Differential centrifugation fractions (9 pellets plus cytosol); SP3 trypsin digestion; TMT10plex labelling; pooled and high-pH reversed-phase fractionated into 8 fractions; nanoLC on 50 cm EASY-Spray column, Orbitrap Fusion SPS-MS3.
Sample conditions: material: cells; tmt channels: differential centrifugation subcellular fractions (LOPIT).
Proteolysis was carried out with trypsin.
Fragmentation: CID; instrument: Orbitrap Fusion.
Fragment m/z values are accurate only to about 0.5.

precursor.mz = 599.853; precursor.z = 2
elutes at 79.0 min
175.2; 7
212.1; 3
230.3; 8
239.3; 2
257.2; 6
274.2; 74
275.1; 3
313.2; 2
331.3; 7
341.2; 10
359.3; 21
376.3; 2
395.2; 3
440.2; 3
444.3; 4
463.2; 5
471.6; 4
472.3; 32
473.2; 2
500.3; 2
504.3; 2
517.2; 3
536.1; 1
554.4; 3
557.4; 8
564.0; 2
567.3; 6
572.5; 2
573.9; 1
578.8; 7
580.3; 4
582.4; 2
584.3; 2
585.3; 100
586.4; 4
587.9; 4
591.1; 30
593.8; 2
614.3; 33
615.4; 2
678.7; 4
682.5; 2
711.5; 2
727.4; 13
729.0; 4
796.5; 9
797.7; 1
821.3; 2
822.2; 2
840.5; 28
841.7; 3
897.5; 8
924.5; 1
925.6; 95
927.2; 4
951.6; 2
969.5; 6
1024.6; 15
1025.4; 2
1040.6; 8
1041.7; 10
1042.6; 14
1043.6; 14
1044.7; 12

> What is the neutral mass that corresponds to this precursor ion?
Subtract 1.00728 from the m/z and multiply the result by 2: 1197.691 Da.

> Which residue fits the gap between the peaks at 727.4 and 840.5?
They sit 113.1 apart, and that matches leucine or isoleucine (L/I) (residue mass 113.1).

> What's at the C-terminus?
Residue: arginine (R).

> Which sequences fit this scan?
(+229.16)-ELIPNEVR (0.99)

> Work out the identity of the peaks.
585.3	b3
925.6	b6
274.2	y2
614.3	y5
472.3	b2
591.1	p-H2O++
840.5	y7
359.3	b1
1024.6	b7
727.4	y6
796.5	b5
557.4	a3
897.5	a6
175.2	y1
331.3	a1
567.3	b3-H2O
257.2	y2-NH3
586.4	b3 isotope
444.3	a2
517.2	y4
615.4	y5 isotope
1025.4	b7 isotope
682.5	b4
473.2	b2 isotope